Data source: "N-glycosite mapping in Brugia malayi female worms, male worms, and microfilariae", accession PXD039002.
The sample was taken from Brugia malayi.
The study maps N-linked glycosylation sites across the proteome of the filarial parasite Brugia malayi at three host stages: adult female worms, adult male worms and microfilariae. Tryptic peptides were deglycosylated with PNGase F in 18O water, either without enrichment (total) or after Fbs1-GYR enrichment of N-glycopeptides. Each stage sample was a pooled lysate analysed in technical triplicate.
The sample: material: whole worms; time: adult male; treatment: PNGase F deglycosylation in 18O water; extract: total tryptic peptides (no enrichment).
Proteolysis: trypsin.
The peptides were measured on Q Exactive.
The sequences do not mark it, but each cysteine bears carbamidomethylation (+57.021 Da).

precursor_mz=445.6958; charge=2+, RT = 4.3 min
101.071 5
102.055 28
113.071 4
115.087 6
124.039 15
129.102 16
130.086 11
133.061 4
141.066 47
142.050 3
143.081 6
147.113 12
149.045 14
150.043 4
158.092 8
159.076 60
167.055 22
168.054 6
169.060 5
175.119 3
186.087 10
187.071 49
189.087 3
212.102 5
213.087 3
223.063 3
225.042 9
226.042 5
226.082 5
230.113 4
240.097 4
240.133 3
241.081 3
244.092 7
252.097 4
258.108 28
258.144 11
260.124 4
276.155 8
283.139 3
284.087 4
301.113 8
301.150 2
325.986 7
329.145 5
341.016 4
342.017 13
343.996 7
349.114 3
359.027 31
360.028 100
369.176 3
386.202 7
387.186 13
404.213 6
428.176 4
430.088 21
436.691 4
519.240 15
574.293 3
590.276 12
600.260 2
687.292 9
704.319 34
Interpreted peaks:
m/z 147.11: y1 +K
m/z 276.16: y2 +E
m/z 404.21: y3 +Q
m/z 519.24: y4 +D
m/z 260.12: y4(2+)
m/z 590.28: y5 +A
m/z 704.32: y6 +N
m/z 187.07: b2 +GE
m/z 301.11: b3 +N
m/z 129.10: y1-H2O
m/z 130.09: y1-NH3
m/z 258.14: y2-H2O
m/z 386.20: y3-H2O
m/z 387.19: y3-NH3
m/z 687.29: y6-NH3
m/z 169.06: b2-H2O
m/z 284.09: b3-NH3
m/z 159.08: a2
m/z 436.69: precursor-H2O(2+)
m/z 101.07: imm. Q
m/z 102.06: imm. E
Shortlist:
1. GENADQEK (prob. 99%)
Modified residues: none
Calculated mass: 889.3777 Da
Share of listed intensity explained: 42%